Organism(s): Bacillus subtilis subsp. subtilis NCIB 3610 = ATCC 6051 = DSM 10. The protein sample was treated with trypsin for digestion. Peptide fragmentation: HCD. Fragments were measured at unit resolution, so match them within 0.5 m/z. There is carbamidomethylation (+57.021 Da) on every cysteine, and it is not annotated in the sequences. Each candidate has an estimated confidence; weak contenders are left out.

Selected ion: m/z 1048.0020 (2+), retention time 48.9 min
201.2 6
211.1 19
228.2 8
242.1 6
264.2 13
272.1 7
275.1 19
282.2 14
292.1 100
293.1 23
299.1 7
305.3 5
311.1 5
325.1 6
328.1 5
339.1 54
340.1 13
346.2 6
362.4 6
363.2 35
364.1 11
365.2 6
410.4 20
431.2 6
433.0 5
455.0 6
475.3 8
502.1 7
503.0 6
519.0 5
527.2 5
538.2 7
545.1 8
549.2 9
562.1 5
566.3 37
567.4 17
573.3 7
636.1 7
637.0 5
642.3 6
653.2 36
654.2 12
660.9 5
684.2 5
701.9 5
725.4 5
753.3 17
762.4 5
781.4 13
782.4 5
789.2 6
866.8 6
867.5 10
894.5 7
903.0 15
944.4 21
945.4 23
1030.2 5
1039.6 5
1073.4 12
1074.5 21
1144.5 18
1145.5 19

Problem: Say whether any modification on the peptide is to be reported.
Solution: No modifications to list.

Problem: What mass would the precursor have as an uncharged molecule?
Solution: (m/z − 1.00728) × 2 = 2093.989 Da.

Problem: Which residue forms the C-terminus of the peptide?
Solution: That is arginine (R).

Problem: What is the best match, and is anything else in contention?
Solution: YQAPIQYSAEYQSPFFR (prob. 0.99)

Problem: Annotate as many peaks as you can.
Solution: 264.2 = a2; 275.1 = b2-NH3; 292.1 = b2; 346.2 = b3-NH3; 363.2 = b3; 364.1 = b3+i; 549.2 = y4-NH3; 566.3 = y4; 567.4 = y4+i; 573.3 = b5; 653.2 = y5; 654.2 = y5+i; 684.2 = b6-NH3; 781.4 = y6; 782.4 = y6+i; 944.4 = y7; 1073.4 = y8; 1144.5 = y9